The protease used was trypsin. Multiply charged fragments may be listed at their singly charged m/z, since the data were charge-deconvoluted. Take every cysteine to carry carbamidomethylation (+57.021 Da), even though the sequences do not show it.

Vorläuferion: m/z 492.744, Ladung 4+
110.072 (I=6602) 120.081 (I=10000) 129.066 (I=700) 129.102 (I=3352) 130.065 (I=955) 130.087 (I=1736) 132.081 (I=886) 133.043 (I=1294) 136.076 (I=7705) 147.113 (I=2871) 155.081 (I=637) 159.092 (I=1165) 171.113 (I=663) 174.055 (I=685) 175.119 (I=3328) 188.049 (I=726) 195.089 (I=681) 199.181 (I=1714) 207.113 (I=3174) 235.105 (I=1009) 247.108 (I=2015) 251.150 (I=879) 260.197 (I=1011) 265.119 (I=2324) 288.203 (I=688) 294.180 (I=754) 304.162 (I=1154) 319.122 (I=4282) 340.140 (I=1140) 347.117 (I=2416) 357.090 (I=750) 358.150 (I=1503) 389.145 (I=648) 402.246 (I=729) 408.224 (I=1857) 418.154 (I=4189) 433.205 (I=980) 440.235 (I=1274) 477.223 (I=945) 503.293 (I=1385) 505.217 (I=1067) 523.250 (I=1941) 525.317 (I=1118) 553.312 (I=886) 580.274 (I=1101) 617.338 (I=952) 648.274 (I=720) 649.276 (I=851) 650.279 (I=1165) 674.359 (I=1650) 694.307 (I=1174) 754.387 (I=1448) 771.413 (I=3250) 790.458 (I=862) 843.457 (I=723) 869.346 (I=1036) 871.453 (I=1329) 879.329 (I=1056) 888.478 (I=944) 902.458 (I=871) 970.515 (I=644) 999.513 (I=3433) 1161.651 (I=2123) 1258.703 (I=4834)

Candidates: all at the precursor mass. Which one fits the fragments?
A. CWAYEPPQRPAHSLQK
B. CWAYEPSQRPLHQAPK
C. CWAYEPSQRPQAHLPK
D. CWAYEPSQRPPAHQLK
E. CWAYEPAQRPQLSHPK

Choose D, CWAYEPSQRPPAHQLK.

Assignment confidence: firm
Marked peaks: 110.072 imm H; 129.102 y1-H2O; 130.087 y1-NH3; 133.043 a1; 136.076 imm Y; 147.113 y1; 159.092 imm W; 260.197 y2; 319.122 a2; 347.117 b2; 418.154 b3; 525.317 y4; 790.458 y7; 1161.651 y10; 1258.703 y11